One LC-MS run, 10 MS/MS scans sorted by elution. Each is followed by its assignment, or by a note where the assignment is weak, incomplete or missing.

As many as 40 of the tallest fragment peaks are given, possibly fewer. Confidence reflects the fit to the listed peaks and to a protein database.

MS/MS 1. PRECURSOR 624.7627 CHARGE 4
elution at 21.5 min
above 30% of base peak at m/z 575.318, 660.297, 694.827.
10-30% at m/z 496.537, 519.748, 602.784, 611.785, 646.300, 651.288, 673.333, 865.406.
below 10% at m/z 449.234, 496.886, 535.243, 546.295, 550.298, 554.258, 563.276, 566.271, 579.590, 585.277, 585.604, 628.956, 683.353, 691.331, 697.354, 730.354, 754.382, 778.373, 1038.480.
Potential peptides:
1. AQS[+79.9663]VSLEGSAPSPS[+79.9663]PMHSHHHR [25%]
2. AQSVS[+79.9663]LEGSAPSPS[+79.9663]PMHSHHHR [20%]
3. AQS[+79.9663]VSLEGSAPS[+79.9663]PSPMHSHHHR [20%]
4. AQSVS[+79.9663]LEGSAPS[+79.9663]PSPMHSHHHR [15%]
Assigned peaks, assuming the first:
y12-H3PO4^2 694.827
y8^2 519.748
y10-H3PO4^2 602.784
y11-H3PO4^2 646.300
y5 673.333
b8-H3PO4 754.382
b7-H3PO4 697.354
y13-H3PO4^2 730.354
y8 1038.480
y3 449.234
y9-H3PO4^2 554.258

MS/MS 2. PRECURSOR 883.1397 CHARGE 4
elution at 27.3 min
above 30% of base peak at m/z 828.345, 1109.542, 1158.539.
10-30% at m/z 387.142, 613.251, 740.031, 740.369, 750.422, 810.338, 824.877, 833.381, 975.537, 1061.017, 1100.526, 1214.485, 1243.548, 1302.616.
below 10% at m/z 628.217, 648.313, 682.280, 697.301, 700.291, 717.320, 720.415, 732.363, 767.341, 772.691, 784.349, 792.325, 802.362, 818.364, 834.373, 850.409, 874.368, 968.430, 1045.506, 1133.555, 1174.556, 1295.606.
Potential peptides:
1. HSSVSDSQPC[+57.0215]EPPSVGTEYSQGAS[+79.9663]PQPQHQLK [75%]
2. HSSVSDSQPC[+57.0215]EPPSVGTEYS[+79.9663]QGASPQPQHQLK [10%]
Protein: Homeobox protein cut-like 1 (CUX1, P39880)
Assigned peaks, assuming the first:
y21-H3PO4^2 1109.542
y21^2 1158.539
b8 828.345
b8-H2O 810.338
y20-H3PO4^2 1061.017
b11 1214.485
y6 750.422
y14^2 824.877
y8 975.537
b6 613.251
y24-H3PO4^2 1302.616
y21^3 772.691
b7-H2O 682.280
y17^2 968.430
b7 700.291

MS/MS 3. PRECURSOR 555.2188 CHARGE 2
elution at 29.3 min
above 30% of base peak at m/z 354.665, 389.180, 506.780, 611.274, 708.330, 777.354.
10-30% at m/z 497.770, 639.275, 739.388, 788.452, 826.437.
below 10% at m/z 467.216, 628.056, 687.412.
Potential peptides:
1. SFS[+79.9663]PGSYER [70%]
Assigned peaks:
y6 708.330
y7-H3PO4^2 389.180
y5 611.274
y6^2 354.665
y7-H3PO4 777.354
y3 467.216

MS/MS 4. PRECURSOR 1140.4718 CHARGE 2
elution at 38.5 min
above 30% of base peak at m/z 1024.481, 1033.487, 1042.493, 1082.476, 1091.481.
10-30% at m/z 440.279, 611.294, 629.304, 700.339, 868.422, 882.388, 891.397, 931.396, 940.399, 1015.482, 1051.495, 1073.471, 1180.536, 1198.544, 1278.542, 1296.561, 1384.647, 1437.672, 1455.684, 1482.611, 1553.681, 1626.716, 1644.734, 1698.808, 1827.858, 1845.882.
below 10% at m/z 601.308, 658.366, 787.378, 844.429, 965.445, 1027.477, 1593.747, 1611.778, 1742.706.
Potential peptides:
1. HTFSGVASVES[+79.9663]SS[+79.9663]GEAFHVGK [30%]
2. HTFSGVASVES[+79.9663]S[+79.9663]SGEAFHVGK [30%]
3. HTFSGVASVESS[+79.9663]S[+79.9663]GEAFHVGK [25%]
Protein: Alpha-2-HS-glycoprotein (AHSG, P12763)
Assigned peaks, assuming the first:
precursor-H3PO4^2 1091.481
b6 629.304
b7 700.339
b10 1015.482
b9-H2O 868.422
b6-H2O 611.294
y14-H3PO4 1482.611
y6 658.366
y8 844.429
a6 601.308
b8 787.378
b17-H3PO4 1742.706

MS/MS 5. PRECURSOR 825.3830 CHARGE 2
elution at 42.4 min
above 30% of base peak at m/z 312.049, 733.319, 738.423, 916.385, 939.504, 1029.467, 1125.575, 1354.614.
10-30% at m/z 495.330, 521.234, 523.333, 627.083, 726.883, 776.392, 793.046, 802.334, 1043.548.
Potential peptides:
1. VPVNLLNS[+79.9663]PDC[+57.0215]DVK [90%]
Explained intensity: 44%; Backbone bonds with an ion: 3 of 13; Protein: Dual specificity protein kinase TTK (TTK, P33981)
Assigned peaks:
y8-H3PO4 916.385
y6 733.319
y9-H3PO4 1029.467
y7-H3PO4 802.334
y4 521.234
precursor-H3PO4^2 776.392
a5 495.330
b5 523.333

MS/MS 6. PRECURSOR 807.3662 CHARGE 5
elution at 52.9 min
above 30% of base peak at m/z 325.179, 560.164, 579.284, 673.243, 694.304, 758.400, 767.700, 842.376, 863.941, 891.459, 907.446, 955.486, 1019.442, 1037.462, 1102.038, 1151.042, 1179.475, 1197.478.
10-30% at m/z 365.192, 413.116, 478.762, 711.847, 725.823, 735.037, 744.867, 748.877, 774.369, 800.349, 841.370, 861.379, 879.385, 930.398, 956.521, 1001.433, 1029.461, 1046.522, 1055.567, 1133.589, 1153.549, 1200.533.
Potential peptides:
1. EGPTDHLESAC[+57.0215]PLNLPLQNNHTAADMYLS[+79.9663]PVRS[+79.9663]PK [45%]
2. EGPTDHLESAC[+57.0215]PLNLPLQNNHTAADMY[+79.9663]LS[+79.9663]PVRSPK [5%]
3. EGPTDHLESAC[+57.0215]PLNLPLQNNHTAADMY[+79.9663]LSPVRS[+79.9663]PK [5%]
Assigned peaks, assuming the first:
y20-H3PO4^2 1151.042
b10 1037.462
b11 1197.478
b11-H2O 1179.475
b10-H2O 1019.442
y7 930.398
b8-H2O 861.379
y20^3 800.349
b8 879.385

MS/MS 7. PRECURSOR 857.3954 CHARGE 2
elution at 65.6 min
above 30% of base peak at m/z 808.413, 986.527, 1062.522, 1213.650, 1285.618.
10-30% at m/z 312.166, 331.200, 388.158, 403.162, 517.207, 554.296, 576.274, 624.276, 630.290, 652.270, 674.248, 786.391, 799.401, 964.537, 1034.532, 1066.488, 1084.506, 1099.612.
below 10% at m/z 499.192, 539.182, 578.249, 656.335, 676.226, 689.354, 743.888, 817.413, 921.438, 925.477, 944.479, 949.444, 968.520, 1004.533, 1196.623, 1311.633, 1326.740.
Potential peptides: no confident match

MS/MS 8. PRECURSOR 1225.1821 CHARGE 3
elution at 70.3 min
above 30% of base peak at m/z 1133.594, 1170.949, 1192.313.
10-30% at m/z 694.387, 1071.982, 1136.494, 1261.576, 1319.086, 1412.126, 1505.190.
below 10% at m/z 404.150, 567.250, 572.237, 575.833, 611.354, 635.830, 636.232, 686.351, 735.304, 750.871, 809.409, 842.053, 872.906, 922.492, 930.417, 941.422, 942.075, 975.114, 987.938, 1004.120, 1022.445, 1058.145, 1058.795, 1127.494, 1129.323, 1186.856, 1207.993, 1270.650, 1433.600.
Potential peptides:
1. [+42.0106]-M[+15.9949]VDYSVWDHIEVS[+79.9663]DDEDETHPNIDTASLFR [99%]
Explained intensity: 51%; Backbone bonds with an ion: 12 of 29; Protein: Hsp90 co-chaperone Cdc37 (CDC37, Q16543)
Assigned peaks:
y10 1133.594
y24-H3PO4^2 1412.126
y22-H3PO4^2 1261.576
y23-H3PO4^2 1319.086
y26-H3PO4^2 1505.190
y19-H3PO4^2 1071.982
y6 694.387
y20-H3PO4^2 1136.494
b11 1433.600
b3 404.150
y11 1270.650
y11^2 635.830
y16^2 930.417
y7 809.409
y15^2 872.906
y13^2 750.871
y18-H3PO4^2 1022.445
y17^2 987.938
b5-H2O 636.232
y8 922.492
y12^2 686.351
b6-H2O 735.304

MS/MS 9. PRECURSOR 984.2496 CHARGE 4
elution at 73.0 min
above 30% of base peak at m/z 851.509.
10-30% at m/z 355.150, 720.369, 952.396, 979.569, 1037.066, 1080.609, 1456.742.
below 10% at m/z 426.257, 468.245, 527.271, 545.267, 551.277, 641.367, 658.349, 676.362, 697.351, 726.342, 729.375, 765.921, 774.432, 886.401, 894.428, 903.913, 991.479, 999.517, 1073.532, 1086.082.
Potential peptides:
1. SQLSFLPTEAQAQVS[+79.9663]PPPPYPAPQELTQPLLQQPR [45%]
2. SQLSFLPTEAQAQVSPPPPY[+79.9663]PAPQELTQPLLQQPR [5%]
3. SQLSFLPT[+79.9663]EAQAQVSPPPPYPAPQELTQPLLQQPR [5%]
Assigned peaks, assuming the first:
y7 851.509
y9 1080.609
y8 979.569
y18^2 1037.066
y5 641.367
y13^2 774.432
b6 676.362
b5-H2O 545.267
y7^2 426.257
PQEL internal 468.245
b6-H2O 658.349
y13-NH3^2 765.921
PQELTQ internal 697.351

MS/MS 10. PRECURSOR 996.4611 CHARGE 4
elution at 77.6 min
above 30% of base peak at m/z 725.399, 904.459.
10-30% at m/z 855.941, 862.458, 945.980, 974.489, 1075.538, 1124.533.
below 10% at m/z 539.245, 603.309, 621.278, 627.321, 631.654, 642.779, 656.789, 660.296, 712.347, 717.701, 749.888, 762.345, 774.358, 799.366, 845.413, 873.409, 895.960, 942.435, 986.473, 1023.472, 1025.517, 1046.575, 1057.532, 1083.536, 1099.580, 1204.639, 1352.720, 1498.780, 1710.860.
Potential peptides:
1. LLPNGDYLNVS[+79.9663]PSDAVTTGT[+79.9663]PPDFFSAALHPGGEPLR [70%]
2. LLPNGDYLNVSPS[+79.9663]DAVTTGT[+79.9663]PPDFFSAALHPGGEPLR [15%]
Protein: Insulin receptor substrate 2 (IRS2, Q9Y4H2)
Assigned peaks, assuming the first:
y17^2 904.459
y7 725.399
y19-H3PO4^2 974.489
y21-H3PO4^2 1075.538
y16^2 855.941
y18-H3PO4^2 945.980
y21^2 1124.533
y8 862.458
y16 1710.860
y14 1498.780
y17^3 603.309
y12 1204.639
y19^2 1023.472
y10 1046.575
PNGDYL internal 660.296
b10 1099.580
y17-NH3^2 895.960
y14^2 749.888
y18-NH3^2 986.473
y8-NH3 845.413

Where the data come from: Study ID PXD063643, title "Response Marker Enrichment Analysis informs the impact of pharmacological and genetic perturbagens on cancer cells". The biological source of the sample is Homo sapiens. Conditions of this sample: strain: P31/FUJ; material: acute myeloid leukaemia cell line cells; health: acute myeloid leukaemia; treatment: cytarabine; dose: 2 µM; time: 24 h; extract: phosphopeptide enrichment (TiO2). The proteins underwent trypsin digestion. Data acquired on Q Exactive.